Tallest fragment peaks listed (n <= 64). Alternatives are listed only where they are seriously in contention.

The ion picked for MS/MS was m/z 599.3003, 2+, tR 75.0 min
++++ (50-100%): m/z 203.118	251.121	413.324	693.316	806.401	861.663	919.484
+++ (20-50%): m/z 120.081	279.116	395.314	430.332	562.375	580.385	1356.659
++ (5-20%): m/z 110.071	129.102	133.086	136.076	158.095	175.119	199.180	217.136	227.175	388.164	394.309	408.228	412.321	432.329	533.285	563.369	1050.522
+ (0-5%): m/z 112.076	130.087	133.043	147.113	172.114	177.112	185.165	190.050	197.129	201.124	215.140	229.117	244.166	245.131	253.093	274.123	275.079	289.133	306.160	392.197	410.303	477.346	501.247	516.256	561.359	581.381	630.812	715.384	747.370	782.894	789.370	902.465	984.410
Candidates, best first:
  FMILC(+57.02)NLMR (99%)
Molecular formula: C52H88N14O12S3
Monoisotopic mass: 1196.5868 Da
Precursor mass error: -0.7 ppm
Intensity explained: 47%
Backbone bonds with an ion: 7 of 8
Protein match: Vitellogenin (Vg, Q868N5)
Residues: 451-459
Organism: Apis mellifera
Measured neutral mass: 1196.586 Da
Interpreted peaks:
y7: 919.484
y6: 806.401
a2: 251.121
y5: 693.316
b2: 279.116
immonium F: 120.081
y1: 175.119
y8: 1050.522
internal-IL-CO: 199.180
internal-LC(+57.02)N: 388.164
y4: 533.285
internal-IL: 227.175
internal-MI-CO: 217.136
y2: 306.160
internal-C(+57.02)N: 275.079
internal-LC(+57.02): 274.123
y6-NH3: 789.370
internal-ILC(+57.02)N: 501.247
b3: 392.197
y4-NH3: 516.256
immonium C(cam): 133.043
y7-NH3: 902.465
internal-MI: 245.131
y2-NH3: 289.133

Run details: The origin of the sample is Apis mellifera. Proteolysis was carried out with trypsin. The mass spectrometer was Q Exactive.